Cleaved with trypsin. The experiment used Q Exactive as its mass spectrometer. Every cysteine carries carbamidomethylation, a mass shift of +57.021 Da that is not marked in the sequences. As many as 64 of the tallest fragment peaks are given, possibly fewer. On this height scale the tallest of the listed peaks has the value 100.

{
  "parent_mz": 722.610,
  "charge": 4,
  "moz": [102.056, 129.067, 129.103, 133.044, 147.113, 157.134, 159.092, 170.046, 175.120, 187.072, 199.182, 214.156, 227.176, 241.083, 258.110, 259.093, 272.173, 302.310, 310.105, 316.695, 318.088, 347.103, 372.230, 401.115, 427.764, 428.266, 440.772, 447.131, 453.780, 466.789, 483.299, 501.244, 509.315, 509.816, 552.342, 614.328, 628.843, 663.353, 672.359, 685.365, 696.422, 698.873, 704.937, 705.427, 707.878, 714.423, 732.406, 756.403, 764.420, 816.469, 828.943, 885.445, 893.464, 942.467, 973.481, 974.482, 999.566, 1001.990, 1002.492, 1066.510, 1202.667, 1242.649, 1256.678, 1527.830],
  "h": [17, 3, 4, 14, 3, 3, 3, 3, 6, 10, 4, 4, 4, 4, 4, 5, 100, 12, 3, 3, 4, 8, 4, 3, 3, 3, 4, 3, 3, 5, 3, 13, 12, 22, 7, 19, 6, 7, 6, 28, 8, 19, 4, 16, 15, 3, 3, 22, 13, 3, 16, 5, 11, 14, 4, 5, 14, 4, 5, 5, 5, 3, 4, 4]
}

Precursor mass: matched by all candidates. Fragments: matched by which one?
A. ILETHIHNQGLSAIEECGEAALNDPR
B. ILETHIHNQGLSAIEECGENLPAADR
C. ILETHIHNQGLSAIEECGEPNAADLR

Final answer: A, ILETHIHNQGLSAIEECGEAALNDPR.

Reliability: firm, 99%
Interpreted peaks:
175.120,y1
272.173,y2
501.244,y4
614.328,y5
685.365,y6
756.403,y7
885.445,y8
942.467,y9
227.176,b2
1256.678,b11
628.843,b11++
672.359,b12++
707.878,b13++
1527.830,b14
764.420,b14++
828.943,b15++
893.464,b16++
973.481,b17++
1001.990,b18++
1066.510,b19++
663.353,b12-H2O++
698.873,b13-H2O++
199.182,a2
187.072,int. GE
241.083,int. EE-H2O
258.110,int. GEA
259.093,int. EE
347.103,int. ECG
102.056,imm(E)
133.044,imm(C(cam))
1002.492,b18++ 13C